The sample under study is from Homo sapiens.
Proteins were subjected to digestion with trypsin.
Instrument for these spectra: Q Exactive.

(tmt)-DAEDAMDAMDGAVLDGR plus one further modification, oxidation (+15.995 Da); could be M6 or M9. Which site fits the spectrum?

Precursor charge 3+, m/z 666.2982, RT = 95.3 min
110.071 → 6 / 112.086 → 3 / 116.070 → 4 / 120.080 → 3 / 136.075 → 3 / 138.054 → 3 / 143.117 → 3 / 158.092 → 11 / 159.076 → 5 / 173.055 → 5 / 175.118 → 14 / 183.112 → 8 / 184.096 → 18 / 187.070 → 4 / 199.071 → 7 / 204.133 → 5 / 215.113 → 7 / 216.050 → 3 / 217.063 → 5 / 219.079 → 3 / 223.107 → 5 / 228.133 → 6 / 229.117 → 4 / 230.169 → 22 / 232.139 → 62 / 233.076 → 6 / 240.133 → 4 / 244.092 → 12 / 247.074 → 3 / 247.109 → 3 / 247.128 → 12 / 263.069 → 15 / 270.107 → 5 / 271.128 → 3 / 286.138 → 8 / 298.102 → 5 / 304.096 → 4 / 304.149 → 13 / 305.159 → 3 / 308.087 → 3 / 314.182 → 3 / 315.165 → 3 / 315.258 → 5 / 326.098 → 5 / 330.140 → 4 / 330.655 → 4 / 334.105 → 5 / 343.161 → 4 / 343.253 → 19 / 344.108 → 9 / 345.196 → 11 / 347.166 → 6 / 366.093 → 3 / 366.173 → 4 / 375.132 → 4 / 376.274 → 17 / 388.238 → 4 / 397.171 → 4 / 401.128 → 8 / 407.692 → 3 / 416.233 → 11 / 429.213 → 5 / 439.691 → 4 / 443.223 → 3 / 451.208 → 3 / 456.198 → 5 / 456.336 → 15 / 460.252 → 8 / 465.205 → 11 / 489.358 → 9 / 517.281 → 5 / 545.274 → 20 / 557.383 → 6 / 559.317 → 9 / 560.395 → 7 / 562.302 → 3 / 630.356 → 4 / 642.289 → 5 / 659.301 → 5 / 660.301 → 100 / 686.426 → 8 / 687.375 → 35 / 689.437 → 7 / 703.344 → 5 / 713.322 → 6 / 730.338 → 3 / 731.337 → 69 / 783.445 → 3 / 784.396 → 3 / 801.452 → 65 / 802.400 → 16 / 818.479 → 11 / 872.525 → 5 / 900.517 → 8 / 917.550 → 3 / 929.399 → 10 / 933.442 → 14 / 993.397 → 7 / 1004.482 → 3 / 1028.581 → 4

Supporting ion data: y9+ at 933.442, b7+ at 993.397 and y10+ at 1004.482. Fit: M6, not M9. The modification lies on M6, hence (tmt)-DAEDAM(ox)DAMDGAVLDGR.

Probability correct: 99%
Peak annotations: 112.086 [immonium R-NH3] | 158.092 [y1-NH3+] | 159.076 [int DA-CO] | 173.055 [int DG] | 175.118 [y1+] | 187.070 [int DA] | 215.113 [y2-NH3+] | 219.079 [int AM(ox)] | 228.133 [int GAV] | 229.117 [int LD] | 230.169 [intact tag] | 232.139 [y2+] | 244.092 [int DGA] | 247.074 [int MD] | 263.069 [int M(ox)D] | 286.138 [int LDG] | 304.096 [int MDG] | 330.140 [y3-NH3+] | 334.105 [int DAM(ox)] | 343.161 [int DGAV] | 345.196 [b1+] | 347.166 [y3+] | 375.132 [int AMDG] | 388.238 [a2+] | 416.233 [b2+] | 443.223 [y4-NH3+] | 460.252 [y4+] | 517.281 [a3+] | 545.274 [b3+] | 559.317 [y5+] | 630.356 [y6+] | 642.289 [b4-H2O+] | 660.301 [b4+] | 687.375 [y7+] | 703.344 [a5+] | 713.322 [b5-H2O+] | 731.337 [b5+] | 784.396 [y8-H2O+] | 802.400 [y8+] | 929.399 [b7-CH4SO+] | 933.442 [y9+] | 993.397 [b7+] | 1004.482 [y10+]